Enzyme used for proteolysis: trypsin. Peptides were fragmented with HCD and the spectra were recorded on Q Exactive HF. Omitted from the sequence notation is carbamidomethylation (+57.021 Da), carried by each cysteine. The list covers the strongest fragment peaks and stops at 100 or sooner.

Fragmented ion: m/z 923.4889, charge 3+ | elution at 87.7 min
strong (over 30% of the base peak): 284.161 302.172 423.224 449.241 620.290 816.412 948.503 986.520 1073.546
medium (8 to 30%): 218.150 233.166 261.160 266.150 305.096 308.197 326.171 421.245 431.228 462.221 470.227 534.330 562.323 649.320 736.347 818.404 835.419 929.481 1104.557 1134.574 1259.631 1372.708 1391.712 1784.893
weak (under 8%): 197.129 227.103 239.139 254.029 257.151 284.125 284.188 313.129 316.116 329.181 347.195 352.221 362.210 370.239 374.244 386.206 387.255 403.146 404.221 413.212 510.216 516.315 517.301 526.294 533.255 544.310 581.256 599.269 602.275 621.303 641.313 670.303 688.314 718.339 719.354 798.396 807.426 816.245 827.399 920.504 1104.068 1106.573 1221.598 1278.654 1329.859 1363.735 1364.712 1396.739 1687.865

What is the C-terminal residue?
K, lysine.

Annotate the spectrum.
197.129 internal PV
218.150 y2
227.103 internal PE
233.166 internal LF-CO
261.160 internal LF
284.161 b3-H2O
302.172 b3
308.197 internal IPP
316.116 internal ADE
326.171 internal PID
329.181 y3-H2O
347.195 y3
362.210 internal TLF
374.244 internal LFI
403.146 internal SADE
421.245 a4
423.224 internal PPID
431.228 b4-H2O
449.241 b4
462.221 y4
470.227 internal PVSAD
533.255 y5
534.330 a5
544.310 b5-H2O
562.323 b5
599.269 internal PVSADE
602.275 y6-H2O
620.290 y6
649.320 internal PPIDPE
719.354 y7
798.396 y8-H2O
816.412 y8
835.419 y16-H2O++
986.520 y10
1073.546 y11
1104.068 y21++
1259.631 y12
1372.708 y13
1396.739 b13
1687.865 y16
1784.893 y17

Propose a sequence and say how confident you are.
STLFIPPIDPESVIWSGLPVSADEAK
P(correct): 99%

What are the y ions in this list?
y2, y3, y4, y5, y6, y7, y8, y10, y11, y12, y13, y16, y17 and y21.

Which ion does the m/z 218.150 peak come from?
Peak m/z 218.150 -> y2: the last 2 residues (AK), charge 1+.

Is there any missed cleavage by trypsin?
No site was missed.